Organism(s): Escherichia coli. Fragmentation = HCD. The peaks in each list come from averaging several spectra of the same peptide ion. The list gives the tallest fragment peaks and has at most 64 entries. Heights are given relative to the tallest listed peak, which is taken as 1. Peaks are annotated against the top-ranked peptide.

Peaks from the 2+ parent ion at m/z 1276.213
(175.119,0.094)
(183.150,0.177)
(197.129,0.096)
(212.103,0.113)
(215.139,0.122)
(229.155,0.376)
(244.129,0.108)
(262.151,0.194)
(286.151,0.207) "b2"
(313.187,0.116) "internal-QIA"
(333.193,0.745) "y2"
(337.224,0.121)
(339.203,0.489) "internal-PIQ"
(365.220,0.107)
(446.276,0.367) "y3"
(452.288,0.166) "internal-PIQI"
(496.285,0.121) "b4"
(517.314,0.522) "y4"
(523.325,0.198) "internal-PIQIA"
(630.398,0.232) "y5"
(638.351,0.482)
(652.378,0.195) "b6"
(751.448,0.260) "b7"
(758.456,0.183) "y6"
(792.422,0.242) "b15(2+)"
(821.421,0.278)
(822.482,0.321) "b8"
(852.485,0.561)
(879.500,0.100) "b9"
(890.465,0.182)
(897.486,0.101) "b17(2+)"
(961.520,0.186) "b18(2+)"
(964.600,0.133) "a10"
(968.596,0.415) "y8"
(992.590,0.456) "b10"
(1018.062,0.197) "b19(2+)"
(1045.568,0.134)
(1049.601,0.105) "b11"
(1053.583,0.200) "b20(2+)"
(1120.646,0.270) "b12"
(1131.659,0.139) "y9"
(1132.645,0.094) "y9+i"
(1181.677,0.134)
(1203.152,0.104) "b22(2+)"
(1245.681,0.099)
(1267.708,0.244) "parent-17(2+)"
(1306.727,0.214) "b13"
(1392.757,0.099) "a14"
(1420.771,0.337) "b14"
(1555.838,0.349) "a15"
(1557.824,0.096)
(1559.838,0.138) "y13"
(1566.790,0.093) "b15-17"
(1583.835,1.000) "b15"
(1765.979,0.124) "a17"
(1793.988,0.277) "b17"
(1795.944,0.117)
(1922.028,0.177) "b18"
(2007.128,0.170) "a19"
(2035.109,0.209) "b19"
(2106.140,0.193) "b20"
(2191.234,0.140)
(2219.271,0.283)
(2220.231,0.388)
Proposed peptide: REPLGVVAGIGAWNYPIQIALWK - firm
Calculated monoisotopic mass: 2550.4111 Da; Share of listed intensity explained: 70%; Cleavages seen: 18 of 22; Taxon: Escherichia coli